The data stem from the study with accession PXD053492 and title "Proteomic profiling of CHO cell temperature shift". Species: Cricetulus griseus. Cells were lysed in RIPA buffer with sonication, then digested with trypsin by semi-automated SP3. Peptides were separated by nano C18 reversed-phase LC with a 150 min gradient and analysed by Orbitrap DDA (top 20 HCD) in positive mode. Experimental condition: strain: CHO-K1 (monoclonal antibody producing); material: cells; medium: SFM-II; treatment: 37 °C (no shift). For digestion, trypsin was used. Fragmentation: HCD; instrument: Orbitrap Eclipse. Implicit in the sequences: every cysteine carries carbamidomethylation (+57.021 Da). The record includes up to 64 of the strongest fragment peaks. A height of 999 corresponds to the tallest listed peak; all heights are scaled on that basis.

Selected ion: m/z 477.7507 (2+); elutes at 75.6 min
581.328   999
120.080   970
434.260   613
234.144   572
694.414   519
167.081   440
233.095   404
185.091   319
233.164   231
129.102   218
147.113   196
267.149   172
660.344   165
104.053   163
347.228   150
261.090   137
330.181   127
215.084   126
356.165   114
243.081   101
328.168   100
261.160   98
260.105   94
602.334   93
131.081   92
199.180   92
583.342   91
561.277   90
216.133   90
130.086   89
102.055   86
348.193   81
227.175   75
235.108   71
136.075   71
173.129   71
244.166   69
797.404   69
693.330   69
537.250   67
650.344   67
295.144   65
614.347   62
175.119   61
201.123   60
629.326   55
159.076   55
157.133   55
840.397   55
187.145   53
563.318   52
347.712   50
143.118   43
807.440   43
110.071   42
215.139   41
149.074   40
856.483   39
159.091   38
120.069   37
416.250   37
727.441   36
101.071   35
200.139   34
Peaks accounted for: y1 +K 147.11, y2 +S 234.14, y3 +I 347.23, y4 +S 434.26, y5 +F 581.33, y6 +I 694.41, y6++ 347.71, b2 +EM 261.09, y1-H2O 129.10, y1-NH3 130.09, y2-H2O 216.13, y4-H2O 416.25, y5-H2O 563.32, y7-H2O 807.44, b2-H2O 243.08, b3-H2O 356.17, a1 102.06, a2 233.10, internal SI-CO 173.13, internal SI 201.12, internal IF-CO 233.16, internal FS 235.11, internal IF 261.16, internal IFS-H2O 330.18, internal IFS 348.19, Imm-M 104.05, Imm-F 120.08
Top candidate: EMIFSISK, 0.99
PTMs: none
Matched intensity: 66%
Bond coverage: 6 of 7
Source protein: Dynamin-like GTPase OPA1, mitochondrial (Opa1, A0A9J7FY79)
Residues: 547-554
Precursor neutral mass: 953.487 Da